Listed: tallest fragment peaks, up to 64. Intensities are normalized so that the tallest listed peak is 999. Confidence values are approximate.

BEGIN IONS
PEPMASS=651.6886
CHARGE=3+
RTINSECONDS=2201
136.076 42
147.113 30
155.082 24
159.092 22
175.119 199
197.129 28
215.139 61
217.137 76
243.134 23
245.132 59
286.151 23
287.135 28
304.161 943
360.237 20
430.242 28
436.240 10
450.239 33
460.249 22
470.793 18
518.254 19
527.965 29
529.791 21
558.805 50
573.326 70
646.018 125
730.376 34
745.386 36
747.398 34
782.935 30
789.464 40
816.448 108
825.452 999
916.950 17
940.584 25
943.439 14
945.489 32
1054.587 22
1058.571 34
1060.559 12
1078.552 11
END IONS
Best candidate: ELESQRRPVIQVVDER
Match confidence: 90%
Formula: C82H141N27O28; Monoisotopic mass: 1952.0439 Da; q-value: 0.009; From protein: Kinesin-like protein KIF18B (Kif18b, Q6PFD6); Location: 23-38; Protein's organism: Mus musculus; Observed mass: 1952.044 Da; Residues the ladder does not order: E1-L2, S4-R7, P8-I10, Q11-V12, V13-D14
Labelled peaks:
y1 175.119
internal-PV 197.129
a2 215.139
b2 243.134
y2-H2O 286.151
y2-NH3 287.135
y2 304.161
b7²⁺ 450.239
y4 518.254
y13³⁺ 527.965
precursor-NH3³⁺ 646.018
y6 745.386
y13-NH3²⁺ 782.935
b14-H2O²⁺ 816.448
b14²⁺ 825.452
y9 1054.587
b9-NH3 1078.552
Probable second peptide in the scan: MLIEKDPSLEK (2+, m/z 651.85): y1 147.113, b2 245.132, y5 573.326, b6 730.376, y8 945.489, y9 1058.571

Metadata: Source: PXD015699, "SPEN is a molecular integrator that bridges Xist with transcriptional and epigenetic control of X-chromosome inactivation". Organism of origin: Mus musculus. Sample conditions: material: nuclear extract; extract: GFP-trap immunoprecipitate. The digestion used trypsin. Which instrument and fragmentation? Q Exactive HF-X and HCD.